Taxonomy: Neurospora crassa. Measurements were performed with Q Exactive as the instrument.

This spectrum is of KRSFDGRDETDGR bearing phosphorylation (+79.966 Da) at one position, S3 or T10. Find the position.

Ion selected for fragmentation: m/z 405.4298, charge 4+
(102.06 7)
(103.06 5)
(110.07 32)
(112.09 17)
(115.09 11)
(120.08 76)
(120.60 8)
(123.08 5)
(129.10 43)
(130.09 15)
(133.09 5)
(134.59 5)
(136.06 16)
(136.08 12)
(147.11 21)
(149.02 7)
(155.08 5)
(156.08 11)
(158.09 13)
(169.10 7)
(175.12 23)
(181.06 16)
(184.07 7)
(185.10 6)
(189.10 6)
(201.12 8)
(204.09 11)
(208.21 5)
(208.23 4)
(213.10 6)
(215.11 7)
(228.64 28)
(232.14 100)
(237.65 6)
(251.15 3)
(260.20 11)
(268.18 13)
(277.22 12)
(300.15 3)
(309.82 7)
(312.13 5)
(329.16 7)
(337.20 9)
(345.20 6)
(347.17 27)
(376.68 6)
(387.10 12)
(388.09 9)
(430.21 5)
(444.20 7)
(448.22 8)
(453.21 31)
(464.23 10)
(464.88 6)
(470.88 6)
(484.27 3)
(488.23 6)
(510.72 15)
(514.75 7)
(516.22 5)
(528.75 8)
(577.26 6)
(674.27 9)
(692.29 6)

The observation of y8^2+ at 453.21, b7^2+ at 464.23 and y9^2+ at 510.72 is consistent with S3 and inconsistent with T10. The modified residue is S3: KRS[+79.9663]FDGRDETDGR.

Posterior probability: 0.99
Fragment annotation:
232.14 → y2
120.08 → immonium F
453.21 → y8^2+
347.17 → y3
175.12 → y1
112.09 → immonium R-NH3
510.72 → y9^2+
158.09 → y1-NH3
268.18 → b2-NH3
464.23 → b7^2+
674.27 → y6-H2O
448.22 → y4
329.16 → y3-H2O
102.06 → immonium E
444.20 → y8-H2O^2+
215.11 → y2-NH3
577.26 → y5
692.29 → y6
134.59 → b2-NH3^2+
430.21 → y4-H2O
251.15 → b4-H3PO4^2+